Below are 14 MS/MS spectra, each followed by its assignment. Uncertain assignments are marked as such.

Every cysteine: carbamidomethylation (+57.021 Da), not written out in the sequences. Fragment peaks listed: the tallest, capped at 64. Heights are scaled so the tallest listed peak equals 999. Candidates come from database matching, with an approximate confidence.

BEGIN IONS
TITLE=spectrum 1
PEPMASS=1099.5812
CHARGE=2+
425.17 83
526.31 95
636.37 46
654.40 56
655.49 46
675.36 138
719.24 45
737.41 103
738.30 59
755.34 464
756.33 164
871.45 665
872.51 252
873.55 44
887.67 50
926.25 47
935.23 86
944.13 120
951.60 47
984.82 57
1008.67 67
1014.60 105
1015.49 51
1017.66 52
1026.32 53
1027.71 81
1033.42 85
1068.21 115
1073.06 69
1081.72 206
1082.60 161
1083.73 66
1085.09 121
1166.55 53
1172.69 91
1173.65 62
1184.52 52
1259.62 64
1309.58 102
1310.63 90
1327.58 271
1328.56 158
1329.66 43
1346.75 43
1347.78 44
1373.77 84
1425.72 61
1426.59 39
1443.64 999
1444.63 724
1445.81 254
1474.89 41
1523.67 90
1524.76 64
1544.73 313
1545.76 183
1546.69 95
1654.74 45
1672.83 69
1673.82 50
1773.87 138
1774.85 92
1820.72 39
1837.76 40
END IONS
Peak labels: no ion series assigned
Putative peptide: no reliable match

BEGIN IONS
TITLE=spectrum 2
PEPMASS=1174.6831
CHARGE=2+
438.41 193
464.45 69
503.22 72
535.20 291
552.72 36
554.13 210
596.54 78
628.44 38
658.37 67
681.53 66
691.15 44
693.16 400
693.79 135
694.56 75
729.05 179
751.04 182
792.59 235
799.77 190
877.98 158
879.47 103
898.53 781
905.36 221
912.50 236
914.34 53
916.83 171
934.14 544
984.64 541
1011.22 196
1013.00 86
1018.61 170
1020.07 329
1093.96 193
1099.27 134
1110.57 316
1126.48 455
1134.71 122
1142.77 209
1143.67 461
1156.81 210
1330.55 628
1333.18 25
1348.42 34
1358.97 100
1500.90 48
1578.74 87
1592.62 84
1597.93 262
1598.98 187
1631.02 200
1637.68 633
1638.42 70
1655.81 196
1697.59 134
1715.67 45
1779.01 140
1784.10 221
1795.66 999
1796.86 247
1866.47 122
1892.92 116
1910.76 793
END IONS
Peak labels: 693.16 -> y7, 792.59 -> y8 +V, 879.47 -> y9 +S, 1330.55 -> y13, 1500.90 -> y15 +GI, 1597.93 -> y16 +P, 799.77 -> y16++, 1795.66 -> y18 +PT, 898.53 -> y18++, 934.14 -> y19++ +A, 984.64 -> y20++ +T, 1020.07 -> y21++ +A, 905.36 -> b10, 1018.61 -> b11 +I, 1655.81 -> b17, 1910.76 -> b20 +PSA, 535.20 -> b6-H2O, 1637.68 -> b17-H2O, 1892.92 -> b20-H2O, 751.04 -> y15++ or b8, 1598.98 -> y16 13C, 1796.86 -> y18 13C
Putative peptide: [Delta:H(2)C(2)]-VLAATAPTPGIPILQSVPSAPPPK
Estimated confidence: high
Alternative assignments: none found
Intensity explained: 59%

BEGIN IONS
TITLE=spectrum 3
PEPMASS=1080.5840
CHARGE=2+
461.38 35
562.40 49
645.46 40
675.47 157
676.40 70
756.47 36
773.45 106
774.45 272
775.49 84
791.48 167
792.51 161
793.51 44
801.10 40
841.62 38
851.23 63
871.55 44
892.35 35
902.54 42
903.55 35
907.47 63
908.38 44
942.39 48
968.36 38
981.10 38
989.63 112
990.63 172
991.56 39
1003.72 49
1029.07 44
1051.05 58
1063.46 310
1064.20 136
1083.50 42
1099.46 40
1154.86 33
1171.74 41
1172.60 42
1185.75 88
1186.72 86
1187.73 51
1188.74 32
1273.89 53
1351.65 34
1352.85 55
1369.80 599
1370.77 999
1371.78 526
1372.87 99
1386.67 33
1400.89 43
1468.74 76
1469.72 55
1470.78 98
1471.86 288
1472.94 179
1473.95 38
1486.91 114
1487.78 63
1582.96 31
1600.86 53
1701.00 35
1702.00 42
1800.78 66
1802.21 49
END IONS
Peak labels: 1171.74 -> y11, 1486.91 -> y14 +DLS, 851.23 -> y16++ +DV, 902.54 -> b8, 989.63 -> b9 +S, 1600.86 -> b15, 1154.86 -> y11-NH3, 1468.74 -> y14-H2O, 1470.78 -> b14-NH3, 1582.96 -> b15-H2O
Putative peptide: ISMQDVDLSLGSP[Oxidation]KLKGDIK
Estimated confidence: very low
Alternative assignments: none found

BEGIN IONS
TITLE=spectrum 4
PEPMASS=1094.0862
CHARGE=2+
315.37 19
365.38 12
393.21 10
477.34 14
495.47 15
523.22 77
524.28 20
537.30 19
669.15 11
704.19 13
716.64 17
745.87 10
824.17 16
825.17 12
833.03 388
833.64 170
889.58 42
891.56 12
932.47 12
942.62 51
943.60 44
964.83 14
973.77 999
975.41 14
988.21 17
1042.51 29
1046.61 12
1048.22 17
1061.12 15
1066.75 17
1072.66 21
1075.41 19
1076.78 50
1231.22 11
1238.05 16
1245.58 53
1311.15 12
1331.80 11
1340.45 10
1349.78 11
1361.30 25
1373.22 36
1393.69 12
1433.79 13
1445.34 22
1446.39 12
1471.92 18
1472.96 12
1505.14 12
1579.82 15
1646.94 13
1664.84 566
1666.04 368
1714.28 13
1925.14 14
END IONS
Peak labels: 942.62 -> y8, 1664.84 -> y15, 833.03 -> y15++, 889.58 -> y16++ +L, 973.77 -> y18++ +PA, 523.22 -> b5, 1245.58 -> b12, 1042.51 -> b10-NH3, 524.28 -> b5 13C
Putative peptide: LQPALPPE[Methyl]AQSVPELEEVAR
Estimated confidence: very low
Alternative assignments: none found

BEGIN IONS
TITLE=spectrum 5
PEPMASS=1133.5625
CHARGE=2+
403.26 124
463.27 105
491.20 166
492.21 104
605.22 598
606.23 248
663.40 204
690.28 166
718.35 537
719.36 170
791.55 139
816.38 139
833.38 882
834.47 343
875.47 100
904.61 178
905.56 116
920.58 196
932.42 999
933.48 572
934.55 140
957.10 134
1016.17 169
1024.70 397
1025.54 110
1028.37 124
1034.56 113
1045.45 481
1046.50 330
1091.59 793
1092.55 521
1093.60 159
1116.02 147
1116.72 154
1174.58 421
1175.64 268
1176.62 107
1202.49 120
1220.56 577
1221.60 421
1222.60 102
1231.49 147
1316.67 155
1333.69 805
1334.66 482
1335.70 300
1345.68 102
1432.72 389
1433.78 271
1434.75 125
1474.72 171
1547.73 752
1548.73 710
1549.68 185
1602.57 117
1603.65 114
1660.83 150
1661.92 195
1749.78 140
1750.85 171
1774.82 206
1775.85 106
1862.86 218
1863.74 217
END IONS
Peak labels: 663.40 -> y5, 1433.78 -> y14, 1661.92 -> y16 +DL, 605.22 -> b5, 833.38 -> b7 +DL, 932.42 -> b8 +V, 1174.58 -> b11 +ANG, 1231.49 -> b12 +G, 1316.67 -> y13-H2O, 816.38 -> b7-NH3, 1474.72 -> a15, 606.23 -> b5 13C, 834.47 -> b7 13C, 933.48 -> b8 13C, 1175.64 -> b11 13C, 1434.75 -> y14 13C
Putative peptide: [Delta:H(2)C(2)]-QDGMFDLVANGGASLTLVFER
Estimated confidence: low
Alternative assignments: none found

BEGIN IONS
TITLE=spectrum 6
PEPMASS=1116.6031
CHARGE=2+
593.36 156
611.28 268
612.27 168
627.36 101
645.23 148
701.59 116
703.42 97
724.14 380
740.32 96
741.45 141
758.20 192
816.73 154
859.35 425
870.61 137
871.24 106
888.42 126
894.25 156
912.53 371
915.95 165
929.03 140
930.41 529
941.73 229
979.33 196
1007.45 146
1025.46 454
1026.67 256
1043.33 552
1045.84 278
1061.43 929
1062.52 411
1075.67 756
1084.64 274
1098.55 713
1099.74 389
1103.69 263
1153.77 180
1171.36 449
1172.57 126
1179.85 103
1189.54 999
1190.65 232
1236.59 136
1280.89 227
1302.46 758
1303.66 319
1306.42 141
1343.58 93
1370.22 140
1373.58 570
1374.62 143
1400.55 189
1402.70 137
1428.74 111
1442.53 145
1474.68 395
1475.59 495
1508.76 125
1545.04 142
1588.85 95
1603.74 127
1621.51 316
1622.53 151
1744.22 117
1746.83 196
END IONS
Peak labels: 611.28 -> y5, 724.14 -> y6 +I, 871.24 -> y7 +F, 1061.43 -> y8 +W[Trp->Kynurenin], 1189.54 -> y9 +Q, 1302.46 -> y10 +L, 1373.58 -> y11 +A, 1474.68 -> y12 +T, 645.23 -> b6, 758.20 -> b7 +L, 859.35 -> b8 +T, 930.41 -> b9 +A, 1171.36 -> b11 +LQ, 1508.76 -> b13 +W[Trp->Kynurenin]F, 627.36 -> b6-H2O, 740.32 -> b7-H2O, 1025.46 -> b10-H2O, 1343.58 -> b12-H2O, 1603.74 -> b14-H2O, 1062.52 -> y8 13C, 1190.65 -> y9 13C, 1303.66 -> y10 13C, 1374.62 -> y11 13C
Putative peptide: IIM[Oxidation]IGTLTALQW[Trp->Kynurenin]FIYDSVK
Estimated confidence: high
Alternative assignments: none found
Intensity explained: 47%

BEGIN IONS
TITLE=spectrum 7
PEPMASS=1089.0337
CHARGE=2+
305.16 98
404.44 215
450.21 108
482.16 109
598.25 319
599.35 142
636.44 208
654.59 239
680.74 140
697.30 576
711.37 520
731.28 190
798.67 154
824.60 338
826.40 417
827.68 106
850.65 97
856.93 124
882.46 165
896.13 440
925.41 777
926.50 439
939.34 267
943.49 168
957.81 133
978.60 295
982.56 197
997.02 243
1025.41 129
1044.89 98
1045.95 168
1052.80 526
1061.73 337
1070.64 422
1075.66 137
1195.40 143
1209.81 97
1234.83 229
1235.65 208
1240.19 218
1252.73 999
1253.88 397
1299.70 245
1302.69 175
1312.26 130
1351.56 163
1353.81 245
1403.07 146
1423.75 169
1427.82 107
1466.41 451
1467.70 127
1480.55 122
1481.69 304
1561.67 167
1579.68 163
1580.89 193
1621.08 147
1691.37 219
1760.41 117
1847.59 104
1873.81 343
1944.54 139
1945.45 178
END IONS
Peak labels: 305.16 -> y3 +ASK, 711.37 -> y6 +NEY, 824.60 -> y7 +I, 1195.40 -> y10 +EEL, 1252.73 -> y11 +G, 1351.56 -> y12 +V, 1480.55 -> y13 +E, 1579.68 -> y14 +V, 598.25 -> b5, 697.30 -> b6 +V, 826.40 -> b7 +E, 925.41 -> b8 +V, 982.56 -> b9 +G, 1353.81 -> b12 +EEL, 1580.89 -> b14 +IN, 450.21 -> y4-H2O, 1561.67 -> y14-H2O, 599.35 -> b5 13C, 926.50 -> b8 13C, 1253.88 -> y11 13C
Putative peptide: [Delta:H(2)C(2)]-NSEQIVEVGEELINEYASK
Estimated confidence: high
Alternative assignments: none found
Intensity explained: 42%

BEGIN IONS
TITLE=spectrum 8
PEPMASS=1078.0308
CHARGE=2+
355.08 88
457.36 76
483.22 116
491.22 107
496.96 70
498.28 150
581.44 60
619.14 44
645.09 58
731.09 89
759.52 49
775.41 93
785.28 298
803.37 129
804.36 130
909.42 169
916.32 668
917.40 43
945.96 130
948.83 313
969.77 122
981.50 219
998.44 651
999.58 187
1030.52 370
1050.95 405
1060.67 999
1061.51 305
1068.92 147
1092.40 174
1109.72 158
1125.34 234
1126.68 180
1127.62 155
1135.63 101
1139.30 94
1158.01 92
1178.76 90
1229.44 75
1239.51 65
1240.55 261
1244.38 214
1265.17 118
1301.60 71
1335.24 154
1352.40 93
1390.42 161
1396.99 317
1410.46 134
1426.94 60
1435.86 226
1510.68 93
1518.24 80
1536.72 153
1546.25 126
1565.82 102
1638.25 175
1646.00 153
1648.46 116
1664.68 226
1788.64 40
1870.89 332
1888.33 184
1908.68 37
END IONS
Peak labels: 491.22 -> y4, 619.14 -> y5 +Q, 998.44 -> y8 +SYE, 1126.68 -> y9 +Q, 1239.51 -> y10 +I, 1352.40 -> y11 +L, 1510.68 -> y13 +TG, 1788.64 -> y15 +DY, 645.09 -> b5, 803.37 -> b7 +TG, 916.32 -> b8 +L, 1244.38 -> b11 +IQS, 1536.72 -> b13 +YE, 1664.68 -> b14 +Q, 981.50 -> y8-NH3, 1870.89 -> y16-NH3, 785.28 -> b7-H2O, 775.41 -> a7, 1068.92 -> parent-H2O++, 917.40 -> b8 13C, 999.58 -> y8 13C, 1127.62 -> y9 13C
Putative peptide: [Delta:H(2)C(2)]-LQVDYTGLIQSYEQNETK
Estimated confidence: high
Alternative assignments: none found
Intensity explained: 37%

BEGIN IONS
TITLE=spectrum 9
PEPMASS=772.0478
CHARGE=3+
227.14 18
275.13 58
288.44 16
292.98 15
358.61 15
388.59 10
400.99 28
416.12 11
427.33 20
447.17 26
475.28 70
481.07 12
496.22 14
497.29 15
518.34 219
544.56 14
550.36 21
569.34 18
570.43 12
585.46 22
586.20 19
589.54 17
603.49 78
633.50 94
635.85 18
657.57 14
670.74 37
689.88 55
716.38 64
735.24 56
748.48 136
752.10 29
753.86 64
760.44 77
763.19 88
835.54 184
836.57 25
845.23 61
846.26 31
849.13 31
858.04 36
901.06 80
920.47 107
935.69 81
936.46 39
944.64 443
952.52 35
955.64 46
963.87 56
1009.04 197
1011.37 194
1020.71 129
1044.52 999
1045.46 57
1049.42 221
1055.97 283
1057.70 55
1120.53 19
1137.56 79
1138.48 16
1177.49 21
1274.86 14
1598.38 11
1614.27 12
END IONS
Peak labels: 275.13 -> y3 +AGK, 475.28 -> y5 +SL, 603.49 -> y6 +Q, 716.38 -> y7 +L, 1137.56 -> y10 +YEE, 633.50 -> y11++ +K, 689.88 -> y12++ +I, 753.86 -> y13++ +Q, 835.54 -> y14++ +Y, 901.06 -> y15++ +M, 944.64 -> y16++ +S, 1009.04 -> y17++ +E, 1044.52 -> y18++ +A, 427.33 -> b4, 1049.42 -> b9, 1177.49 -> b10 +K, 670.74 -> b11++ +Y, 735.24 -> b12++ +E, 920.47 -> b15++ +ELQ, 963.87 -> b16++ +S, 1020.71 -> b17++ +L, 1055.97 -> b18++ +A, 935.69 -> y16-H2O++, 1011.37 -> b17-H2O++, 1138.48 -> y10 13C
Putative peptide: [Delta:H(2)C(2)]-AEAESMYQIKYEELQSLAGK
Estimated confidence: moderate
Alternative assignments: none found

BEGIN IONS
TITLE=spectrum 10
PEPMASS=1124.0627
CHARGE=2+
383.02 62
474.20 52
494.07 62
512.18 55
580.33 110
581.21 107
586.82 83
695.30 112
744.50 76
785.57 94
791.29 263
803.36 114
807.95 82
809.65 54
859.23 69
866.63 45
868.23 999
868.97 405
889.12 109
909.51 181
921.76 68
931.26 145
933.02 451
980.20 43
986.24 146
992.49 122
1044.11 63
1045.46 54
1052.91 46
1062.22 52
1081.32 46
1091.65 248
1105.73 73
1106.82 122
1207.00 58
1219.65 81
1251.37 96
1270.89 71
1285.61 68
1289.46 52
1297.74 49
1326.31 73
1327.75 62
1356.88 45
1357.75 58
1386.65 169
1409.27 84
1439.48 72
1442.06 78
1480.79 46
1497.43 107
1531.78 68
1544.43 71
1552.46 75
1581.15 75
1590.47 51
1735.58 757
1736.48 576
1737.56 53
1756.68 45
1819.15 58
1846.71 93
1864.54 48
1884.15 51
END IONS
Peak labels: 695.30 -> y6, 992.49 -> y9 +ALL, 1735.58 -> y16, 868.23 -> y16++, 933.02 -> y17++ +E, 383.02 -> b4, 512.18 -> b5 +E, 494.07 -> b5-H2O, 581.21 -> y5 or a6, 791.29 -> y7-NH3 or y14++, 1736.48 -> y16 13C
Putative peptide: [Delta:H(2)C(2)]-DAGIEPGPDTYLALLNAYAEK
Estimated confidence: moderate
Alternative assignments: none found

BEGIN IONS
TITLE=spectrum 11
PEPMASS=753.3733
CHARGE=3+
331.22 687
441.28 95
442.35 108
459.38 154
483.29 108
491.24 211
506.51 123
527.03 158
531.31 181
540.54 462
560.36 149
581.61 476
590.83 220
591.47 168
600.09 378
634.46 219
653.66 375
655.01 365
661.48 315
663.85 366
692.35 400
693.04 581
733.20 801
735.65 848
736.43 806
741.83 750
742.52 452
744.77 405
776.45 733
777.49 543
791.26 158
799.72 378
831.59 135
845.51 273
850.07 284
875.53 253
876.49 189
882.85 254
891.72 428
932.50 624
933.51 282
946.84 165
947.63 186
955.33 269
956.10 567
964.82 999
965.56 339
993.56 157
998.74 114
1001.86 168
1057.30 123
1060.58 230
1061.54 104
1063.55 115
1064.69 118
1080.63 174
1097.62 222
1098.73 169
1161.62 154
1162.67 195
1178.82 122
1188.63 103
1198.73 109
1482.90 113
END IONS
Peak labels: 331.22 -> y3 +PSK, 459.38 -> y4 +Q, 560.36 -> y5 +T, 661.48 -> y6 +T, 776.45 -> y7 +D, 875.53 -> y8 +V, 932.50 -> y9 +G, 1060.58 -> y10 +Q, 1161.62 -> y11 +T, 581.61 -> y11++, 1097.62 -> b10, 1198.73 -> b11 +T, 600.09 -> b11++, 663.85 -> b12++ +Q, 692.35 -> b13++ +G, 1482.90 -> b14 +V, 741.83 -> b14++, 799.72 -> b15++ +D, 850.07 -> b16++ +T, 964.82 -> b18++ +TQ, 441.28 -> y4-H2O, 442.35 -> y4-NH3, 540.54 -> b10-H2O++, 590.83 -> b11-H2O++, 655.01 -> b12-H2O++, 933.51 -> y9 13C, 1061.54 -> y10 13C, 1098.73 -> b10 13C
Putative peptide: [Delta:H(2)C(2)]-VNWKADGNSVTQGVDTTQPSK
Estimated confidence: low
Alternative assignments: none found

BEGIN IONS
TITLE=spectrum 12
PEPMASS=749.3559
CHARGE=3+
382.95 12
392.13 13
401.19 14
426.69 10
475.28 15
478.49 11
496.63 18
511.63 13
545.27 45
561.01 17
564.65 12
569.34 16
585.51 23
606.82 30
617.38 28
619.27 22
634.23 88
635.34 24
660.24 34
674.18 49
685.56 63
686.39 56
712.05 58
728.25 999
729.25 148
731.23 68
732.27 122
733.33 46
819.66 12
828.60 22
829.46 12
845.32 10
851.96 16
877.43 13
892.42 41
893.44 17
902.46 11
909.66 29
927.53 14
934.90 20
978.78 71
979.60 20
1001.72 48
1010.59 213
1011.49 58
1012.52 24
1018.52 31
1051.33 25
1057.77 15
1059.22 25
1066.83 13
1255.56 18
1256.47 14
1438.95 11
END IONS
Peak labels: 545.27 -> y4, 892.42 -> y7 +M[Oxidation]AE, 909.66 -> y14++, 606.82 -> y14+++, 1010.59 -> y16++ +SD, 1255.56 -> b10, 728.25 -> y6-NH3, 634.23 -> y10-NH3++, 731.23 -> b6-NH3, 619.27 -> b10-H2O++, 729.25 -> y6-NH3 13C, 893.44 -> y7 13C, 1256.47 -> b10 13C
Putative peptide: ILSDM[Dioxidation]RSQYEVM[Oxidation]AEQNRK
Estimated confidence: very low
Alternative assignments: none found

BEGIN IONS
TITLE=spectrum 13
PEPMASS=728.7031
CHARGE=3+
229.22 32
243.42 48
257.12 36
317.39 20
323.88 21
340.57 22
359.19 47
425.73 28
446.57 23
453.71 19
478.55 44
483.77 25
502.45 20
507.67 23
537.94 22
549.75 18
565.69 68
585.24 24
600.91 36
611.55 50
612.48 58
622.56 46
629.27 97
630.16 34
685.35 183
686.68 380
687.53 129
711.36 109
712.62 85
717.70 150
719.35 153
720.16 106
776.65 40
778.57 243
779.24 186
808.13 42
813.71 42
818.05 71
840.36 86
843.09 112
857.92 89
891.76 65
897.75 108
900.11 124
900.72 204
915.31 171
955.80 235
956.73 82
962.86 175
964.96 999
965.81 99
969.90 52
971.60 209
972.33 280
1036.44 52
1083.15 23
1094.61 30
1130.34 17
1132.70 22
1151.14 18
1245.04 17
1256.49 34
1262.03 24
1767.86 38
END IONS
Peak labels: 686.68 -> y11++, 778.57 -> y13++ +AI, 843.09 -> y14++ +E, 900.11 -> y15++ +N, 964.96 -> y16++ +E, 257.12 -> b2 +LE[Methyl], 629.27 -> b5 +ENE, 229.22 -> a2, 685.35 -> y17-H2O+++ or y17-NH3+++, 955.80 -> y16-H2O++ or y16-NH3++, 630.16 -> b5 13C
Putative peptide: LE[Methyl]ENEAIDQDLQAYILHR
Estimated confidence: low
Alternative assignments: LEE[Methyl]NEAIDQDLQAYILHR (very low)
Localization is not certain.

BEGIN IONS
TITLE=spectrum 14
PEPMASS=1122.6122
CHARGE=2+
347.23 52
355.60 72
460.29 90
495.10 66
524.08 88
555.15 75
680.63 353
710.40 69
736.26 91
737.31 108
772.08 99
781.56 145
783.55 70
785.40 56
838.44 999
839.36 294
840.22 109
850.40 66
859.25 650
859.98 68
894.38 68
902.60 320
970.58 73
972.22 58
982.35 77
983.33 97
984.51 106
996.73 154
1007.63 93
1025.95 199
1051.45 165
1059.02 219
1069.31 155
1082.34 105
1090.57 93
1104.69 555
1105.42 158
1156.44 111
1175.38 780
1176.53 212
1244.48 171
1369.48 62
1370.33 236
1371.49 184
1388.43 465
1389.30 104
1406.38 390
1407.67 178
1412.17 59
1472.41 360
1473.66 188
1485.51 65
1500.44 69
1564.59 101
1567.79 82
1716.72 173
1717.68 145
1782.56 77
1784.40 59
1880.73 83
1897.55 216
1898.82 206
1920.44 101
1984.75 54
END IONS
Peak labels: 347.23 -> y3 +SLK, 460.29 -> y4 +I, 838.44 -> y8, 1175.38 -> y11 +SSY, 1472.41 -> y14 +PTV, 1716.72 -> y16 +PM[Oxidation], 859.25 -> y16++, 902.60 -> y17++ +S, 996.73 -> y19++ +ST, 772.08 -> b7, 1069.31 -> b10 +PTV, 1156.44 -> b11 +S, 1406.38 -> b13 +SY, 1897.55 -> b18, 1984.75 -> b19 +S, 983.33 -> y9-H2O, 1051.45 -> b10-H2O, 1388.43 -> b13-H2O, 1485.51 -> b14-H2O, 839.36 -> y8 13C, 1176.53 -> y11 13C, 1389.30 -> b13-H2O 13C, 1717.68 -> y16 13C
Putative peptide: [Delta:H(2)C(2)]-LLSTSPM[Oxidation]PTVSSYPPLAISLK
Estimated confidence: moderate
Alternative assignments: [Delta:H(2)C(2)]-LLSTSP[Oxidation]MPTVSSYPPLAISLK (very low)
Localization is not certain.

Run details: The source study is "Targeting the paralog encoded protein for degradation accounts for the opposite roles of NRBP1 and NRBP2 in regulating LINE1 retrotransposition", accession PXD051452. Source species: Homo sapiens. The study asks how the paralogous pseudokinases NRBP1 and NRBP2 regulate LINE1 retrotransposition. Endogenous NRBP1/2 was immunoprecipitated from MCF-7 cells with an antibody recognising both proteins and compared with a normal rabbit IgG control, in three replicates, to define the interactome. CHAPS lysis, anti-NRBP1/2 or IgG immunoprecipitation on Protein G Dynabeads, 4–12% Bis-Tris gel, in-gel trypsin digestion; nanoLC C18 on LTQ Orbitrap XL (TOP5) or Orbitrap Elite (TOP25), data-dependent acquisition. The peptides come from proteins digested with trypsin. Fragment masses are of low resolution, good to about 0.5 m/z.